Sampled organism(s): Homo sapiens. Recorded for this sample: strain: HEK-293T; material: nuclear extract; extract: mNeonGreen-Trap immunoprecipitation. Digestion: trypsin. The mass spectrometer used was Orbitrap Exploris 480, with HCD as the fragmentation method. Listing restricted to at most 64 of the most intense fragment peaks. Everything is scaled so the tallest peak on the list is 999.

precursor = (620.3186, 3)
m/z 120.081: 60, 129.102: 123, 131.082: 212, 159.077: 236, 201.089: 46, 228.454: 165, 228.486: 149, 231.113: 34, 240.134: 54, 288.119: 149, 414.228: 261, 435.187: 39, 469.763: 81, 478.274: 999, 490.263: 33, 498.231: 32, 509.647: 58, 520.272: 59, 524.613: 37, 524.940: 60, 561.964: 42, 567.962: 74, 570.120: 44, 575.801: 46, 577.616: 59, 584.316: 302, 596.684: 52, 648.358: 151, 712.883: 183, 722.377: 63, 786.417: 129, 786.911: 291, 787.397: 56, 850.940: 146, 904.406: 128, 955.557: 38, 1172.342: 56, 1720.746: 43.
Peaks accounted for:
120.081 imm(F)
129.102 y1-H2O
131.082 a2
159.077 b2
288.119 b3
435.187 b4
469.763 y8-NH3^2
478.274 y8^2
524.613 y13^3
575.801 y10-NH3^2
584.316 y10^2
648.358 y11^2
712.883 y12^2
786.417 y13^2
850.940 y14^2
904.406 b8
Potential peptides:
- SAEFEKPDPTRNPSRK (prob. 0.90)
Modifications: none | Error: +0.3 ppm | Matched intensity: 63% | Bonds covered: 6 of 15 | Protein match: Zinc finger CCHC domain-containing protein 17 (ZCCHC17, Q9NP64) | Neutral mass: 1857.934 Da | Residues whose order the peaks leave open: S1-A2, P7-D8, P9-K16